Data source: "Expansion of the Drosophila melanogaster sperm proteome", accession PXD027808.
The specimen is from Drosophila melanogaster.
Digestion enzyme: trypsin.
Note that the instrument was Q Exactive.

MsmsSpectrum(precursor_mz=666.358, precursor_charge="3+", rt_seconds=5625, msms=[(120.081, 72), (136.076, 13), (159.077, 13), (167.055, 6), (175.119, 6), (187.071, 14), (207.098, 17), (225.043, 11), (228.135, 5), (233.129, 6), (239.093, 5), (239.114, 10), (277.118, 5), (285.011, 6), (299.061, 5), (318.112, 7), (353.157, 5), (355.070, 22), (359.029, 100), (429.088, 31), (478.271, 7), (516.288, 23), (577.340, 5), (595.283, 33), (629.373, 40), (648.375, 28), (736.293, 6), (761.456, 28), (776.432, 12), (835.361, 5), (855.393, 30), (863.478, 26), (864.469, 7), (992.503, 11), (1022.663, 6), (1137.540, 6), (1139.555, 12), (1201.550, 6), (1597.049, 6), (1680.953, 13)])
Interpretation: DAMVEVHGALNVLAVSLMK
Estimated confidence: 90%
Mods: none | Elemental formula: C87H149N23O26S2 | Backbone bonds with an ion: 7 of 18 | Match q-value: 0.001 | Taxon: Drosophila melanogaster | Order taken from the database: D1-A2, V4-N11, S16-K19
Identified fragments: a2 = 159.077, b2 = 187.071, b3 = 318.112, y4 = 478.271, y5 = 577.340, y6 = 648.375, y7 = 761.456, b11 = 1137.540
Likely interfering peptide: THNLEPYFESFINNLR/3 at m/z 665.33, with y1 = 175.119, b2 = 239.114, b3 = 353.157, y4 = 516.288, b5 = 595.283, y5 = 629.373, b7 = 855.393, y7 = 863.478